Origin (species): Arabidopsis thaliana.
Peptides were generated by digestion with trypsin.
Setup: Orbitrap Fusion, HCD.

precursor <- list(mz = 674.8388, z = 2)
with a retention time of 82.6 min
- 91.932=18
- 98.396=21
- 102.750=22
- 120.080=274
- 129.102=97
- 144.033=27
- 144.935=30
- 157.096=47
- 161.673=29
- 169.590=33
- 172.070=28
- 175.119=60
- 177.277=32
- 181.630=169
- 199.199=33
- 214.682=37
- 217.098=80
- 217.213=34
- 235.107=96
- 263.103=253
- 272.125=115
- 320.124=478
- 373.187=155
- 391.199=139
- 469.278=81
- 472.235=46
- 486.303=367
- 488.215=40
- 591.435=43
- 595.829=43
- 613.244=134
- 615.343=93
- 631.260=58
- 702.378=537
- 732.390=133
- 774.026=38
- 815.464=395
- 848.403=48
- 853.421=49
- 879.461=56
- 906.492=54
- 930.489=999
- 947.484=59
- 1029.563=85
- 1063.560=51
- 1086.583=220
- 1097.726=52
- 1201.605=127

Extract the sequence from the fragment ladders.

Precursor m/z = 674.8388, charge = 2+, neutral mass = 1347.663 Da.

y series, reading in from the C-terminus, initial value water plus a proton (19.018):
y1 175.119: +156.101 = R
y? 486.303: +311.184 = a stretch that the mass alone does not identify
y? 615.343: +129.040 = E
y? 702.378: +87.035 = S
y? 815.464: +113.086 = L/I
y? 930.489: +115.025 = D
y? 1029.563: +99.074 = V
y? 1086.583: +57.020 = G
y? 1201.605: +115.022 = D
End of the y ladder to MH+: 147.07 = F

From a start of one proton (1.007), the b ions read from the N-terminal end:
b2 263.103: +262.096 = a mass that would fit D + F, or M + M
b3 320.124: +57.021 = G

Together the steps give FDGVDLSE(311.184 Da)R, with each open stretch written as its mass. Each L may be isoleucine.

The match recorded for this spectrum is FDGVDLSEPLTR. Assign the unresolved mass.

311.184 Da is PLT, whose residues add up to 311.185.
Peptide mass: 1347.667 Da (calculated).

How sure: confident
Peak annotations:
m/z 120.080: imm F
m/z 129.102: internal GV-CO
m/z 157.096: internal GV
m/z 175.119: y1+
m/z 235.107: a2+
m/z 263.103: b2+
m/z 272.125: internal DGV
m/z 320.124: b3+
m/z 469.278: y4-NH3+
m/z 486.303: y4+
m/z 615.343: y5+
m/z 702.378: y6+
m/z 815.464: y7+
m/z 930.489: y8+
m/z 1029.563: y9+
m/z 1086.583: y10+
m/z 1201.605: y11+